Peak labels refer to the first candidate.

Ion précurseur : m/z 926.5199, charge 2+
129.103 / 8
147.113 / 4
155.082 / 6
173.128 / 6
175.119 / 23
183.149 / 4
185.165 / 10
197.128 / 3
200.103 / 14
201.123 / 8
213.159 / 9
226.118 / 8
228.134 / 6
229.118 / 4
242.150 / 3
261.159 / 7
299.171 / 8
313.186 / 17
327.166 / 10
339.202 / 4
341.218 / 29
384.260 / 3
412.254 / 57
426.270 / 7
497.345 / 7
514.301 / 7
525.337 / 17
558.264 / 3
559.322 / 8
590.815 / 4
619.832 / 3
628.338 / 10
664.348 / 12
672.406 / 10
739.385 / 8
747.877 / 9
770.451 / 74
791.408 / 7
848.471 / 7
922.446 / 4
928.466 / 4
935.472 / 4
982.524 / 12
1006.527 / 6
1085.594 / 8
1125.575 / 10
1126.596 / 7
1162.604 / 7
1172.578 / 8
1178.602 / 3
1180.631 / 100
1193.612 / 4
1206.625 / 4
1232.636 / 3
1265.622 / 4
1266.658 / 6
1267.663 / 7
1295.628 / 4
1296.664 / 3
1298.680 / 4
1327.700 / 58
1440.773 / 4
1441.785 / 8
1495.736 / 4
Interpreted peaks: 175.12: y(1); 185.17: a(2); 200.10: internal QA; 213.16: b(2); 228.13: internal VQ; 261.16: internal IF; 299.17: internal VQA; 313.19: internal QAI; 341.22: b(3); 384.26: a(4); 412.25: b(4); 497.35: a(5); 514.30: y(4)-NH3; 525.34: b(5); 590.82: y(11) 2+; 664.35: y(12) 2+; 672.41: b(6); 770.45: y(7); 982.52: y(9); 1162.60: b(11)-NH3; 1180.63: y(11); 1327.70: y(12); 1440.77: y(13)
ID: LVQAIFPTPDPAALKDR
Probability: 99%
PTMs: none; Formula: C85H138N22O24; Calculated monoisotopic mass: 1851.0254 Da; Cleavages seen: 8 of 16; Precursor neutral mass: 1851.025 Da; Stretches of unproven order: L1-V2, P7-T8, P9-D10, P11-D16

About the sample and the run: The sample under study is from Homo sapiens. The sample: strain: LoVo. Protein cleavage by trypsin. Fragment ions were generated by HCD.